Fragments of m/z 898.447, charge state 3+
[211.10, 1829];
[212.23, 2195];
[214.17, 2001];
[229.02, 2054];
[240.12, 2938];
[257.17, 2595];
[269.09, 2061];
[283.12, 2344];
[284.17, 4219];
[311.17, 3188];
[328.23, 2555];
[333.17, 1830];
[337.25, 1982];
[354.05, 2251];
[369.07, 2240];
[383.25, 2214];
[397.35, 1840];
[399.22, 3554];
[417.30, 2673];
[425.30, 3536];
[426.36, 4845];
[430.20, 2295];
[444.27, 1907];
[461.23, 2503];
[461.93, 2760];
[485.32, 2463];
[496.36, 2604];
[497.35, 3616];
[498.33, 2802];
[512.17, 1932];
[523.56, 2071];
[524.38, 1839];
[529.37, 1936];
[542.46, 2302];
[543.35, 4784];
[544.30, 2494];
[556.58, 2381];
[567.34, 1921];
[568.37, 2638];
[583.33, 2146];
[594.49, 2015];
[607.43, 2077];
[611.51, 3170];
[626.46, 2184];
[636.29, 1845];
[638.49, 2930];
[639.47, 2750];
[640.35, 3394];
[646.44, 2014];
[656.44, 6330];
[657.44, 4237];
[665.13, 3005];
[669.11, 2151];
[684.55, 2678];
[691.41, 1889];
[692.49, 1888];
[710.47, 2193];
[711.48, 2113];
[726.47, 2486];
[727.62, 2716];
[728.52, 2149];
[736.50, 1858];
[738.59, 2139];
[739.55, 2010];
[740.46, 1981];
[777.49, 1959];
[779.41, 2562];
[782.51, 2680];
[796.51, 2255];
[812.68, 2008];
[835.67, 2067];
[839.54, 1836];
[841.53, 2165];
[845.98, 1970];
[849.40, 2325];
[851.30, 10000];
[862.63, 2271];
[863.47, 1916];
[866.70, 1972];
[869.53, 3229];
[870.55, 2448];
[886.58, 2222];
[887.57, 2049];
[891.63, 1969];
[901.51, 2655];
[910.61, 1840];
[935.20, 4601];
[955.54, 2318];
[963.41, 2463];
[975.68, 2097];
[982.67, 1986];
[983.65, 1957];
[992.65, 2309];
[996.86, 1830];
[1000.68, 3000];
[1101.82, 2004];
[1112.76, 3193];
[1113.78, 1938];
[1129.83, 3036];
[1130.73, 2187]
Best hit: NVTDLIMNVGAGGGGGGAPVSAAAPAAAGGAAA (likely, 75%)
Measured neutral mass: 2692.319 Da
Peak labels:
656.44 y9 or b6
543.35 b5
399.22 y6-H2O
869.53 y12
1000.68 b9
417.30 y6
901.51 b8
328.23 y5-H2O
430.20 b4
214.17 b2

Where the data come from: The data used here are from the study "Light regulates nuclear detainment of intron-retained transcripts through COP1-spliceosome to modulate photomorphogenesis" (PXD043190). Species sampled: Arabidopsis thaliana. Sample conditions: genotype: DCS4 overexpression (Flag tag); treatment: immunoprecipitation bait DCS4 (Flag tag). Digested with trypsin. MS2 spectra: HCD, acquired on Orbitrap Fusion. The fragment scans are low resolution (about ±0.5 m/z).